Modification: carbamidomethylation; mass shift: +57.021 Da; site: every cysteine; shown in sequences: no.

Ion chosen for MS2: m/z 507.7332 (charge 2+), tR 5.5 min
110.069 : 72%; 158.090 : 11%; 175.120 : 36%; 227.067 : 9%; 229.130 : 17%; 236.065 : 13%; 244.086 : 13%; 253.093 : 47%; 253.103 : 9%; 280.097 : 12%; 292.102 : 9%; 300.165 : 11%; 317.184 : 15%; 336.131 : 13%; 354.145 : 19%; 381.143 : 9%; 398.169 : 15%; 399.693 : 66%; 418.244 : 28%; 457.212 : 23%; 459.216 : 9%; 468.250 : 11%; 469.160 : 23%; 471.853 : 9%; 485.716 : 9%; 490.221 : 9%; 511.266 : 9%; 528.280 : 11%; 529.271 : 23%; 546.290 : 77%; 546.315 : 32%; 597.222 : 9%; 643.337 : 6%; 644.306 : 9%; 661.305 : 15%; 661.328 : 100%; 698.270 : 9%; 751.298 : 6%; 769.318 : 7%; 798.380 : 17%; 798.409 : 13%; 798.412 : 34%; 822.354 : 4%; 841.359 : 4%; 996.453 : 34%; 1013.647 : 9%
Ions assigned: y1 +R 175.120, y3 +AA 317.184, y4 +T 418.244, y5 +Q 546.290, y6 +D 661.328, y7 +H 798.380, y7++ 399.693, y8++ +D 457.212, b3 +TDH 354.145, b4 +D 469.160, b5 +Q 597.222, b6 +T 698.270, b7 +A 769.318, y1-NH3 158.090, y2-NH3 229.130, y3-NH3 300.165, y5-H2O 528.280, y5-NH3 529.271, y6-H2O 643.337, y6-NH3 644.306, b3-H2O 336.131, b7-H2O 751.298, b8-H2O 822.354, internal-DH 253.093, internal-HDQ 381.143, imm(H) 110.069
Plausible peptides: {"TDHDQTAAR": "99%"}
Modified residues: none; Formula: C39H63N15O17; Theoretical neutral mass: 1013.4526 Da; Explained intensity: 71%; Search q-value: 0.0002; Measured neutral mass: 1013.452 Da

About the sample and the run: Sample conditions: organism: Mycobacterium bovis BCG; medium: Sauton medium; extract: SDS-PAGE gel band, in-gel trypsin digest. The peptides result from digestion with trypsin. Data were collected on TripleTOF 5600.